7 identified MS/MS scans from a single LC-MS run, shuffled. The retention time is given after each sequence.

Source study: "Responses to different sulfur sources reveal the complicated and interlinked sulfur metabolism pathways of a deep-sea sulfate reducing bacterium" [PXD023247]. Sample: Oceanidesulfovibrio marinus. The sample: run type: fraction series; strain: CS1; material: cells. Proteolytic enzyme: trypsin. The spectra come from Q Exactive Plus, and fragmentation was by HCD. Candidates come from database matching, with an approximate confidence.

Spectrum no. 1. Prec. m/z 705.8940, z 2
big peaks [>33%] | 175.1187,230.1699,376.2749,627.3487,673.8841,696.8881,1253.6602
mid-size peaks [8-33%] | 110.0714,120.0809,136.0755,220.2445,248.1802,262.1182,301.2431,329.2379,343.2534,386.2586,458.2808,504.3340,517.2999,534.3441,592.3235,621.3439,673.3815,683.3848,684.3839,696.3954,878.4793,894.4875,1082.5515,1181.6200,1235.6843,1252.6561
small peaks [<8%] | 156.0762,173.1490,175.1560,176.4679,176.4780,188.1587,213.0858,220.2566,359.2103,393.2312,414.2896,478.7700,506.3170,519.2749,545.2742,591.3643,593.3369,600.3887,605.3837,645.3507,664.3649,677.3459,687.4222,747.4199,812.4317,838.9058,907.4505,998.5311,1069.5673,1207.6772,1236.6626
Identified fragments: 230.17 (cleaved tag) | 696.89 (precursor-18(2+)) | 376.27 (y1) | 120.08 (F immonium) | 329.24 (b1) | 1082.55 (y7) | 301.24 (a1) | 504.33 (y2) | 517.30 (b3) | 386.26 (b2) | 894.49 (y5) | 907.45 (b6) | 747.42 (y4) | 664.36 (b4)
Best candidate: [+229.1629]-VGMFNEQK[+229.1629] (prob. 0.99)
Recorded at 31.0 min

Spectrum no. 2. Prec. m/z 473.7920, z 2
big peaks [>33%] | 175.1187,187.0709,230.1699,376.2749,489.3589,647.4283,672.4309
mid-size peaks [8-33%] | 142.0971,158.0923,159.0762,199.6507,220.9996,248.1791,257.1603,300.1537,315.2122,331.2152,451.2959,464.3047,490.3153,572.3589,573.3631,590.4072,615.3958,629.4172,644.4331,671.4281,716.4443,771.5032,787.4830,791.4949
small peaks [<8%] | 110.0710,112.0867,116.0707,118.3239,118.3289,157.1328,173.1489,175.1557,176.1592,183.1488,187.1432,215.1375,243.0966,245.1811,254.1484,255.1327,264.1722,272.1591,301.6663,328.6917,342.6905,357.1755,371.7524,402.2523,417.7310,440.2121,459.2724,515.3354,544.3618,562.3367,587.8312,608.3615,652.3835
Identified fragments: 376.27 (y1) | 647.43 (y4) | 187.07 (b2) | 230.17 (cleaved tag) | 489.36 (y2) | 159.08 (a2) | 590.41 (y3) | 629.42 (y4-18) | 315.21 (y4-18(2+)) | 300.15 (b3) | 371.75 (y5-18(2+)) | 272.16 (a3) | 440.21 (b5-18) | 357.18 (b4)
Best candidate: DALGTIK[+229.1629] (prob. 0.98)
Recorded at 23.0 min

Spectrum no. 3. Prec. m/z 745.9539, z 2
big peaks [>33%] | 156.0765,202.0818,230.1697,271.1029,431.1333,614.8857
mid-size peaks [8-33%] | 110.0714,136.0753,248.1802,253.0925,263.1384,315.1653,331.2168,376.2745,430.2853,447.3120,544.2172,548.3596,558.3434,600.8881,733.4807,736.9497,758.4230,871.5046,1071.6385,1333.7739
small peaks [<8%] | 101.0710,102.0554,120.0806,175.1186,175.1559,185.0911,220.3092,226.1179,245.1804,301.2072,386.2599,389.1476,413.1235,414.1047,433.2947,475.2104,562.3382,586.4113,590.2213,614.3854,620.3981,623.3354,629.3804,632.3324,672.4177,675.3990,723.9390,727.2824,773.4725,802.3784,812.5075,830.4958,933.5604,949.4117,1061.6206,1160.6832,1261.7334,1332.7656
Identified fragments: 614.89 (b7(2+)) | 230.17 (cleaved tag) | 331.22 (b1) | 430.29 (b2) | 758.42 (b5) | 558.34 (b3) | 736.95 (precursor-18(2+)) | 263.14 (y2) | 733.48 (y4) | 871.50 (b6) | 933.56 (y6) | 120.08 (F immonium) | 629.38 (b4) | 620.40 (y3) | 1160.68 (y8) | 1061.62 (y7) | 101.07 (Q immonium) | 102.06 (E immonium)
Best candidate: [+229.1629]-TVQAELK[+229.1629]PF (prob. 0.99)
Recorded at 41.3 min

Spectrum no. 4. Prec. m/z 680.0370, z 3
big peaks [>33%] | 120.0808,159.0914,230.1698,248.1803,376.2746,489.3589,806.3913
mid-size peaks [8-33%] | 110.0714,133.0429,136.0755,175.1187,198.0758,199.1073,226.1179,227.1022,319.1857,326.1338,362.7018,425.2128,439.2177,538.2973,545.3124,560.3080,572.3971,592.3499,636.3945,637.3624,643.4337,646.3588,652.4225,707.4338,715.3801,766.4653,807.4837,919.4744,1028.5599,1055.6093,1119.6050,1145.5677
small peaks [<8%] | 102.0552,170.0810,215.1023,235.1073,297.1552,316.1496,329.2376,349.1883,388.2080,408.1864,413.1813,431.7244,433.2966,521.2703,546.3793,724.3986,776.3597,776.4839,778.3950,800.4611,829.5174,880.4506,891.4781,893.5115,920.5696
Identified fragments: 376.27 (y1) | 489.36 (y2) | 230.17 (cleaved tag) | 159.09 (W immonium) | 806.39 (b5) | 919.47 (b6) | 643.43 (y4-64) | 560.31 (y7(2+)) | 572.40 (y3-64) | 707.43 (y4) | 636.39 (y3) | 1145.57 (b8) | 545.31 (b3) | 646.36 (b4) | 1119.61 (y7) | 133.04 (C(cam) immonium) | 1055.61 (y7-64) | 413.18 (internal-PEW) | 778.40 (a5) | 891.48 (a6) | 329.24 (b1) | 829.52 (y5-64) | 102.06 (E immonium) | 893.51 (y5)
Best candidate: [+229.1629]-VTDTC[+57.0215]IPEWAM[+15.9949]LK[+229.1629] (prob. 0.90)
Recorded at 50.0 min

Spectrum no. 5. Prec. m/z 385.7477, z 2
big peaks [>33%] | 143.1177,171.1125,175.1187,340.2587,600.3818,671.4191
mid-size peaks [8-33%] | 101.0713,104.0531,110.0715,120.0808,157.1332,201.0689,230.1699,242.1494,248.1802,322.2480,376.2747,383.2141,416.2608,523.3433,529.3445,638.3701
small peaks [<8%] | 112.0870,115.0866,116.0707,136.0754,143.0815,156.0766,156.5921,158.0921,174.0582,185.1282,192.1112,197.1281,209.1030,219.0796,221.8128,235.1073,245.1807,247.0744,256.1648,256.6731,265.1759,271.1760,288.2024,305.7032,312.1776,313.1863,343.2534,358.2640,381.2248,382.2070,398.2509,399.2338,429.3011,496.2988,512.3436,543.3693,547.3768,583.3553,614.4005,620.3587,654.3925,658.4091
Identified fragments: 600.38 (y5) | 143.12 (a2) | 671.42 (y6) | 171.11 (b2) | 175.12 (y1) | 529.34 (y4) | 416.26 (y3) | 242.15 (b3) | 157.13 (internal-AL-28) | 101.07 (Q immonium) | 158.09 (y1-17) | 313.19 (internal-ALQ) | 288.20 (y2) | 271.18 (y2-17) | 399.23 (y3-17) | 185.13 (internal-AL) | 115.09 (internal-AA-28) | 143.08 (internal-AA) | 112.09 (R-17 immonium) | 583.36 (y5-17) | 256.16 (internal-AAL) | 398.25 (y3-18) | 265.18 (y4(2+)) | 654.39 (y6-17)
Best candidate: VAALQLR (prob. 0.99)
Recorded at 19.2 min

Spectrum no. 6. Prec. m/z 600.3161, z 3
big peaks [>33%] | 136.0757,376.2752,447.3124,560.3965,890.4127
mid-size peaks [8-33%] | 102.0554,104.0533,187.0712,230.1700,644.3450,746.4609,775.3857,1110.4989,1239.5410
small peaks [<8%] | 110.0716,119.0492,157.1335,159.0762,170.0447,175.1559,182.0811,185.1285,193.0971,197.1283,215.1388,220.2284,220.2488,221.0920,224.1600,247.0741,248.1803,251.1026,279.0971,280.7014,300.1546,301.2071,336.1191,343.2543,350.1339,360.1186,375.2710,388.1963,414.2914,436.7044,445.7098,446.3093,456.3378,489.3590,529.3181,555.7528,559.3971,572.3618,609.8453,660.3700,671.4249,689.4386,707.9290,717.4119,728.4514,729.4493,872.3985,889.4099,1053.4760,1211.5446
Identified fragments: 136.08 (Y immonium) | 447.31 (y2) | 890.41 (b6) | 376.28 (y1) | 560.40 (y3) | 644.35 (b4) | 187.07 (internal-GE) | 230.17 (cleaved tag) | 746.46 (y5) | 1239.54 (b9) | 104.05 (M immonium) | 102.06 (E immonium) | 1110.50 (b8) | 775.39 (b5) | 529.32 (b3) | 1053.48 (b7) | 689.44 (y4) | 221.09 (internal-YG) | 350.13 (internal-YGE) | 301.21 (b1) | 414.29 (b2) | 251.10 (internal-DY-28) | 280.70 (y3(2+)) | 279.10 (internal-DY) | 185.13 (internal-LA) | 247.07 (internal-DM) | 300.15 (internal-GEL) | 159.08 (internal-GE-28) | 157.13 (internal-LA-28) | 336.12 (internal-DYG) | 224.16 (y2(2+)) | 872.40 (b6-18) | 193.10 (internal-YG-28) | 1211.54 (a9) | 728.45 (y5-18) | 671.42 (y4-18)
Best candidate: [+229.1629]-ALDDMDYGELAK[+229.1629] (prob. 0.99)
Recorded at 40.7 min

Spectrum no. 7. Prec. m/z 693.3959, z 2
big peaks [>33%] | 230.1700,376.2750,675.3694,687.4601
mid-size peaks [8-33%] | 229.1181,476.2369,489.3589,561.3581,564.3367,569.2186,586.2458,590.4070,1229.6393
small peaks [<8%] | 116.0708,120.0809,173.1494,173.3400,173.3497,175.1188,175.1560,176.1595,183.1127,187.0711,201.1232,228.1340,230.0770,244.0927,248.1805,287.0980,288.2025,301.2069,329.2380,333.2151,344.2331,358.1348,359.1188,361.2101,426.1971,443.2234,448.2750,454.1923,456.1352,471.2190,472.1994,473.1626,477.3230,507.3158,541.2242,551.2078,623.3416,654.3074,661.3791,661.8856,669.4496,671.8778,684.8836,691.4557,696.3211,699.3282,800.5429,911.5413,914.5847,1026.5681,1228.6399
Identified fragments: 687.46 (y4) | 230.17 (cleaved tag) | 376.28 (y1) | 229.12 (b2) | 586.25 (b6) | 569.22 (b6-17) | 590.41 (y3) | 489.36 (y2) | 454.19 (b5-18) | 699.33 (b7) | 800.54 (y5) | 669.45 (y4-18) | 684.88 (precursor-17(2+)) | 358.13 (internal-AGDN) | 359.12 (internal-DAGD) | 244.09 (internal-DAG) | 287.10 (internal-GDN) | 228.13 (internal-NL) | 201.12 (a2) | 230.08 (internal-DN) | 472.20 (b5) | 914.58 (y6) | 187.07 (internal-DA)
Best candidate: IDAGDNLPTLK[+229.1629] (prob. 0.99)
Recorded at 31.7 min